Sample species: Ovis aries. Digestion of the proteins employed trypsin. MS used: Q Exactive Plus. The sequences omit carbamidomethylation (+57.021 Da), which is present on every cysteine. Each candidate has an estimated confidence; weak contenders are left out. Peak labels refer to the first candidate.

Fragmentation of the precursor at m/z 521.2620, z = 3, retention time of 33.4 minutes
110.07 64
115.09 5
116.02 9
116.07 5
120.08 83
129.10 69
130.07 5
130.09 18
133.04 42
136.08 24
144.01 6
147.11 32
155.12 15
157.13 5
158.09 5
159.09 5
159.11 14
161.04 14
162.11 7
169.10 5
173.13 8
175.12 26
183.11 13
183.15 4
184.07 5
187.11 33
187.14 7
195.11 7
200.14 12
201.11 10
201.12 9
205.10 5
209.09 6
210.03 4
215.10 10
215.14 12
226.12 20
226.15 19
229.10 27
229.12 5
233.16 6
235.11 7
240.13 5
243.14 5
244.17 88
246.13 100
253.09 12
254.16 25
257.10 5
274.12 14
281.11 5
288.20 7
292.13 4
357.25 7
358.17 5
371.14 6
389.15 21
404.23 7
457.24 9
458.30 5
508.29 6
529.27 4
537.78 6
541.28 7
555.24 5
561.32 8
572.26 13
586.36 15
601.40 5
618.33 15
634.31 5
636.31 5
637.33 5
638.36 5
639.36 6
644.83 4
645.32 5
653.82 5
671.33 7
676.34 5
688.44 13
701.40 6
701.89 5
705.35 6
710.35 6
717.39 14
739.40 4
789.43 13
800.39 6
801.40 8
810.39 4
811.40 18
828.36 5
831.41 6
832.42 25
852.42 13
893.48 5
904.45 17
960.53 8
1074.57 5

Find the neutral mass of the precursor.
Using (m/z − 1.00728) × 3, the mass is 1560.764 Da.

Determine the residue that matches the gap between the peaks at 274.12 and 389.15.
The interval measures 115.03 and matches aspartate (D), residue mass 115.03.

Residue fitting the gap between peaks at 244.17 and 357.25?
Gap: 113.08 | Match: leucine or isoleucine (L/I) | Residue mass: 113.08

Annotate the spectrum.
y1 (147.11), y2 (244.17), y3 (357.25), y4 (458.30), y5 (618.33), y6 (717.39), y7 (832.42), y8 (960.53), y9 (1074.57), y9^2+ (537.78), y11^2+ (644.83), b2 (274.12), b3 (389.15), y1-H2O (129.10), y1-NH3 (130.09), y2-H2O (226.15), y9-NH3^2+ (529.27), y11-NH3^2+ (636.31), b3-H2O (371.14), b7-NH3 (828.36), a1 (133.04), a2 (246.13), int NKD (358.17)

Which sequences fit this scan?
CLDVNKDVCTLPK (0.99)